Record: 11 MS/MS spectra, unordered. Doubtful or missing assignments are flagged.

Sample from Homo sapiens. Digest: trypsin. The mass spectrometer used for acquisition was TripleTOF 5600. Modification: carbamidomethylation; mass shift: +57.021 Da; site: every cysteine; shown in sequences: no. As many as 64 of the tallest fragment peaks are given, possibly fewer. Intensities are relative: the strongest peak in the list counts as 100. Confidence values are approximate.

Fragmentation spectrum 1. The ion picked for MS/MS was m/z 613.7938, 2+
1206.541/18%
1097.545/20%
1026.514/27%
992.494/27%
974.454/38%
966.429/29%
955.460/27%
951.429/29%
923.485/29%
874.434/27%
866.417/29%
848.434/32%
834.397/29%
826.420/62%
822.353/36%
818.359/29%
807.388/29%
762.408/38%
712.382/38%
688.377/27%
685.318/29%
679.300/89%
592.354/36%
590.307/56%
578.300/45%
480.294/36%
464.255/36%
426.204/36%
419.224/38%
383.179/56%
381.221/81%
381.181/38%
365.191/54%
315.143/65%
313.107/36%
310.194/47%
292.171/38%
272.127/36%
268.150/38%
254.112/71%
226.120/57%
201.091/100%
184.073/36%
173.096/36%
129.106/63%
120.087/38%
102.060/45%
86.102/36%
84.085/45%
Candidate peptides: {"AEAESWYRSK": "very low"}
Measured neutral mass: 1225.573 Da
Fragment annotation: 173.096 -> a2, 201.091 -> b2, 254.112 -> b3-H2O, 272.127 -> b3, 826.420 -> y6, 955.460 -> y7, 1026.514 -> y8

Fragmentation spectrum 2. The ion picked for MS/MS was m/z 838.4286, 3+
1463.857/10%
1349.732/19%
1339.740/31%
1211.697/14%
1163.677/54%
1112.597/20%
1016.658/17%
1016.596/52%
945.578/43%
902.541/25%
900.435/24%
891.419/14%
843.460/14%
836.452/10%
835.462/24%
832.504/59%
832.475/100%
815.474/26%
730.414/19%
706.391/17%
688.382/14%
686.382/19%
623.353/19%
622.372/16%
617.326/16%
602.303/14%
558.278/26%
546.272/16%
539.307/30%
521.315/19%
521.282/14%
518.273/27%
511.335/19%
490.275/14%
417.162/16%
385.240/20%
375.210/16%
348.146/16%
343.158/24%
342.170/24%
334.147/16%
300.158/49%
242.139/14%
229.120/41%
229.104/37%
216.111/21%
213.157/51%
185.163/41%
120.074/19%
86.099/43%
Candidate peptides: {"[Acetyl]-ALDFLAGCAGGVAGVLVGHPFDTVK": "low"}
Measured neutral mass: 2512.264 Da
Fragment annotation: 86.099 -> immonium L/I, 342.170 -> b3, 688.382 -> y6-H2O, 706.391 -> y6, 843.460 -> y7, 1112.597 -> y10, 1211.697 -> y11, 1339.740 -> y13

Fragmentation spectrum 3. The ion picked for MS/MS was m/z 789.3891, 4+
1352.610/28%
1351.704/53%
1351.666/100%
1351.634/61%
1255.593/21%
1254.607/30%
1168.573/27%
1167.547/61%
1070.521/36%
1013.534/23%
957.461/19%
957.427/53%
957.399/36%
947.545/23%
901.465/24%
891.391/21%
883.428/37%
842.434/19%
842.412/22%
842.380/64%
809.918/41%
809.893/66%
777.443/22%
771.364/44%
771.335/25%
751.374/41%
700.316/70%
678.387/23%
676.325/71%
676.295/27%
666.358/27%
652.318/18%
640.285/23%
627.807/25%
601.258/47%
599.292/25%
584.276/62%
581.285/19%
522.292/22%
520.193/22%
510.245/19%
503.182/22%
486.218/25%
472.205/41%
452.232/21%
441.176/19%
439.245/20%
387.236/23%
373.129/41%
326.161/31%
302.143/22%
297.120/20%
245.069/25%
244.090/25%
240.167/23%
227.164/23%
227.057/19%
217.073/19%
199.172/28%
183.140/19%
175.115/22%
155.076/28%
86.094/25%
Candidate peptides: none found
Measured neutral mass: 3153.527 Da

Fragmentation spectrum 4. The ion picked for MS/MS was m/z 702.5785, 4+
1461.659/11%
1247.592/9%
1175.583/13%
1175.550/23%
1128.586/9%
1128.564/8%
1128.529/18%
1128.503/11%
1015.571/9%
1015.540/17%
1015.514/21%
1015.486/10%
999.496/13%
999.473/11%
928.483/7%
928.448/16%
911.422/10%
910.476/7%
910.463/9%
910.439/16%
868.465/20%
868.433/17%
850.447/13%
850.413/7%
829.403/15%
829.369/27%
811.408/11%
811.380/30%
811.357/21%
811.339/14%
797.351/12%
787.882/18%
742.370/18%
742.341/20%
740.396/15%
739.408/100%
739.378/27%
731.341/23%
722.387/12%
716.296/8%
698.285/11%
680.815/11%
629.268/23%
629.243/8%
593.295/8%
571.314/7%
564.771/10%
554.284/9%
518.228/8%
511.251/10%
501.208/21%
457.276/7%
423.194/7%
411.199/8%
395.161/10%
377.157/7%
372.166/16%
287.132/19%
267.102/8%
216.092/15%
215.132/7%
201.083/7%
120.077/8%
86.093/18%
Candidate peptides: no reliable match
Measured neutral mass: 2806.285 Da

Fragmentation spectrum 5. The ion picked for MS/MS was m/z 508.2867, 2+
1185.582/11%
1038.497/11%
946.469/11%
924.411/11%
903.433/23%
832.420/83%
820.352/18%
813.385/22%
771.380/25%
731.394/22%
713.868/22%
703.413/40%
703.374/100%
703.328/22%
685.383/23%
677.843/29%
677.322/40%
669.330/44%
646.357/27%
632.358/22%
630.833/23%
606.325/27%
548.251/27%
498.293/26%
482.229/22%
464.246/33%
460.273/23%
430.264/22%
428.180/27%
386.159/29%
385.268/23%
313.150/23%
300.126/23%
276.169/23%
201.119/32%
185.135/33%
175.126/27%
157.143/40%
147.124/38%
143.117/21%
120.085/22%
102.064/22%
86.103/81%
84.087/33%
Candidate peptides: unidentified
Measured neutral mass: 1014.559 Da

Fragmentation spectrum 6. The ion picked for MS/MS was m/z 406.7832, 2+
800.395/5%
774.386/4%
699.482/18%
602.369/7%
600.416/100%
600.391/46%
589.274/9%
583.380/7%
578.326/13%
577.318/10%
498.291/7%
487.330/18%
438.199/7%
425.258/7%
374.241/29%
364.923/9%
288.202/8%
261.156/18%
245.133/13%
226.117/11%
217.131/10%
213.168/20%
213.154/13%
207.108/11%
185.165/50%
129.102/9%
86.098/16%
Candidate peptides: {"LVLILNK": "fairly high"}
Backbone bonds with an ion: 5 of 6; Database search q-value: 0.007; Measured neutral mass: 811.552 Da; Order not fixed by the main ion series: N6-K7
Fragment annotation: 86.098 -> immonium L/I, 129.102 -> y1-H2O, 185.165 -> a2, 261.156 -> y2, 374.241 -> y3, 487.330 -> y4, 583.380 -> y5-NH3, 600.416 -> y5, 699.482 -> y6

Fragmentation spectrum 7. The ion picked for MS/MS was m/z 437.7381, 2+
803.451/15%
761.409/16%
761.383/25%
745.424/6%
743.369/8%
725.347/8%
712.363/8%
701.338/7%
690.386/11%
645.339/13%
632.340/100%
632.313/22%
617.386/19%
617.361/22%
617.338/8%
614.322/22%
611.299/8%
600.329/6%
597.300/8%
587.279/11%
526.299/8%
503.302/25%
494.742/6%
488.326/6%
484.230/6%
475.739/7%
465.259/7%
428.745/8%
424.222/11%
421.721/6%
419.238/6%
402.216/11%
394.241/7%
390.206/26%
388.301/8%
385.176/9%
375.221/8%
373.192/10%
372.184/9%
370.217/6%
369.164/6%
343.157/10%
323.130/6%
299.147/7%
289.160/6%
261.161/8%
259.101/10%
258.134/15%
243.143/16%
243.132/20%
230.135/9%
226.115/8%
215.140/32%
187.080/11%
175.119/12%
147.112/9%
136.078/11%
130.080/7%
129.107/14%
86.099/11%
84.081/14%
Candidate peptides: {"LEELTNR": "fairly high"}
Backbone bonds with an ion: 6 of 6; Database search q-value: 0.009; Protein match: Coiled-coil domain-containing protein 6 (CCDC6, Q16204); Protein positions: 56-62; Measured neutral mass: 873.462 Da; Order not fixed by the main ion series: none
Fragment annotation: 86.099 -> immonium L/I, 175.119 -> y1, 215.140 -> a2, 243.132 -> b2, 243.143 -> y4-H2O++, 289.160 -> y2, 372.184 -> b3, 390.206 -> y3, 503.302 -> y4, 614.322 -> y5-H2O, 632.340 -> y5, 743.369 -> y6-H2O, 761.383 -> y6

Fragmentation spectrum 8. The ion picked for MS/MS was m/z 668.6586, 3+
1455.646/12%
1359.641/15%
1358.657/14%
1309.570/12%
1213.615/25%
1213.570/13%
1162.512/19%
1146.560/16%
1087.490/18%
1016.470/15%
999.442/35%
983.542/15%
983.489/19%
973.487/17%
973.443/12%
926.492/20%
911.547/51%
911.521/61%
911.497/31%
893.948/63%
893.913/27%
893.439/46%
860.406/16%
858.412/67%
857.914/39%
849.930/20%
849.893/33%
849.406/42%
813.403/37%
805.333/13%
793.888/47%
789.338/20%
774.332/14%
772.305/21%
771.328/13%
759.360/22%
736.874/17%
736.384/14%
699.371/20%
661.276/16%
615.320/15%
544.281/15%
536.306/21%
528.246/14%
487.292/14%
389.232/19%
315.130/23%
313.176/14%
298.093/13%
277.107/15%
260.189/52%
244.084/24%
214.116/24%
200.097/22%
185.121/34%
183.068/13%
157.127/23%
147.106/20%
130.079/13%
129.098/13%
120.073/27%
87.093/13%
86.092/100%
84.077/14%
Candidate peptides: unidentified
Measured neutral mass: 2002.954 Da

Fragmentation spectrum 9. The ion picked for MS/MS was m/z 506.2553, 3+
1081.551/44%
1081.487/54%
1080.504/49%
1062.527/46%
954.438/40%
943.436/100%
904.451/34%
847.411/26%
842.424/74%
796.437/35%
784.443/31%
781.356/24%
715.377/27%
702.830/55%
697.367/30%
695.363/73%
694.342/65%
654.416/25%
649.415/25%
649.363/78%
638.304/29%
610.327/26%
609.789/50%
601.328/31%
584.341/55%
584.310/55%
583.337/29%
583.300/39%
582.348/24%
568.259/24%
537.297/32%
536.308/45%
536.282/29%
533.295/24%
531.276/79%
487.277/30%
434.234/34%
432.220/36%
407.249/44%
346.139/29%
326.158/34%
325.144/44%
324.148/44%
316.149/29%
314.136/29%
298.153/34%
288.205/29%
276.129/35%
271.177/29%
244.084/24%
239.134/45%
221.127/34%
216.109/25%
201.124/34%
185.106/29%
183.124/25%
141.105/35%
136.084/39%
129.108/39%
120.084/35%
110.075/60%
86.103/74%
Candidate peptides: unidentified
Measured neutral mass: 1515.744 Da

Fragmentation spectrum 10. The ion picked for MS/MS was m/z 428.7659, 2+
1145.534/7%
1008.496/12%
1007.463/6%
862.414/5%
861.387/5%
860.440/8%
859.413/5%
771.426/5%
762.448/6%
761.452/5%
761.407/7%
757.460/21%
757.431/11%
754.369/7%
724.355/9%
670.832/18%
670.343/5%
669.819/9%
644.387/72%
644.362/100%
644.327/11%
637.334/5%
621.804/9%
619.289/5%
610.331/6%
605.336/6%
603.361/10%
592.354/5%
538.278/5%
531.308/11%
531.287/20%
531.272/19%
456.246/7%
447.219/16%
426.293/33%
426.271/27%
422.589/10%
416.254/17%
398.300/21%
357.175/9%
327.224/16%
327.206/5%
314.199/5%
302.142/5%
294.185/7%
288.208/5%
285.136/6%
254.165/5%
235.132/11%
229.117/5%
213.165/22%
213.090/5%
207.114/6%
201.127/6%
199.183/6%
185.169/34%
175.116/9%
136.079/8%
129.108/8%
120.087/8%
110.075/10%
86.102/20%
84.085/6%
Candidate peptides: {"VLLDQLR": "fairly high"}
Backbone bonds with an ion: 6 of 6; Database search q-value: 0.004; Protein match: Adipocyte plasma membrane-associated protein (APMAP, Q9HDC9); Protein positions: 251-257; Measured neutral mass: 855.517 Da; Order not fixed by the main ion series: none
Fragment annotation: 175.116 -> y1, 288.208 -> y2, 357.175 -> LDQ internal, 416.254 -> y3, 531.287 -> y4, 644.362 -> y5, 757.460 -> y6

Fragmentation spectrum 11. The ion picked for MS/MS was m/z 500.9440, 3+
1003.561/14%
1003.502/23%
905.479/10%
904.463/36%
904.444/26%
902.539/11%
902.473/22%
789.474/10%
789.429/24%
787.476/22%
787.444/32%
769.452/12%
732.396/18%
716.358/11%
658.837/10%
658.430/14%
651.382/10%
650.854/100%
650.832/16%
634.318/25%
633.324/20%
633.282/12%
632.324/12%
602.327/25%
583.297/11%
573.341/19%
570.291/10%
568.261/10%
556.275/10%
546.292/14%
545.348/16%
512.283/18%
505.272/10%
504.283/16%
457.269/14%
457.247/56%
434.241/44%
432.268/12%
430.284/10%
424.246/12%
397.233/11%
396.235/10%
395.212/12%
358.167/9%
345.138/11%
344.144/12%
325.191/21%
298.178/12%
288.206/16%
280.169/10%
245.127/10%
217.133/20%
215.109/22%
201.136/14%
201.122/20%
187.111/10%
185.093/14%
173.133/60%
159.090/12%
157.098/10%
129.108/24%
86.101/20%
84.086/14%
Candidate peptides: {"SIPSLVDGFKPGQR": "medium"}
Measured neutral mass: 1499.810 Da
Fragment annotation: 201.122 -> b2, 280.169 -> b3-H2O, 298.178 -> b3, 434.241 -> y12+++, 457.247 -> y4, 602.327 -> y11++, 650.854 -> y12++, 789.429 -> y7, 904.463 -> y8